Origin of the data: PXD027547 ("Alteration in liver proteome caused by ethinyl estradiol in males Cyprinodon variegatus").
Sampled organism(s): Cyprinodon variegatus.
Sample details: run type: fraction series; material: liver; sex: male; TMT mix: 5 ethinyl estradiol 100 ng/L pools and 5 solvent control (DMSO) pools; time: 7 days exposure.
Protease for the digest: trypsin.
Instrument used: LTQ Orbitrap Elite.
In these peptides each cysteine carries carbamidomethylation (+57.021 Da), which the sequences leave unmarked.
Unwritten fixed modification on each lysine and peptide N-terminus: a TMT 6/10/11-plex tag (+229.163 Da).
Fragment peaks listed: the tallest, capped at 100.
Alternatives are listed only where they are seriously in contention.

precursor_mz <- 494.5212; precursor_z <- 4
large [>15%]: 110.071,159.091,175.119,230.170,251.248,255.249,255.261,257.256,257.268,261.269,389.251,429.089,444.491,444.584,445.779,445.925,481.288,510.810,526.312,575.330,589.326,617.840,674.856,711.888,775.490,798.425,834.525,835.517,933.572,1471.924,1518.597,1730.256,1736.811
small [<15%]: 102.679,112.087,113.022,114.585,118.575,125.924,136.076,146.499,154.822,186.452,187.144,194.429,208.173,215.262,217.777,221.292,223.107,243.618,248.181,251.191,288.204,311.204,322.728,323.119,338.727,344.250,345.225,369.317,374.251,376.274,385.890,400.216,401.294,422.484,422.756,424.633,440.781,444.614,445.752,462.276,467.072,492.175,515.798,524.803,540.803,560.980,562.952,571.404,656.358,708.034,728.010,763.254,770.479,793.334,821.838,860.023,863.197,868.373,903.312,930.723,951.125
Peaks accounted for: [(175.119, "y1 +R"), (288.204, "y2 +I"), (389.251, "y3 +T"), (526.312, "y4 +H"), (798.425, "y8"), (322.728, "b2^2+ +KG"), (775.490, "b3 +M"), (481.288, "b4^2+ +W"), (524.803, "b5^2+ +S"), (589.326, "b6^2+ +E"), (617.840, "b7^2+ +G"), (674.856, "b9^2+ +GG"), (515.798, "b5-H2O^2+"), (110.071, "immonium H"), (112.087, "immonium R-NH3"), (159.091, "immonium W"), (230.170, "intact tag")]
Hits:
* KGMWSEGGGTHTIR [0.99]
Chemical formula: C80[13C]8H141N23[15N]2O24S
Theoretical neutral mass: 1974.0511 Da
Matched intensity: 31%
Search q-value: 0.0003
Observed mass: 1974.056 Da
Order taken from the database: K1-G2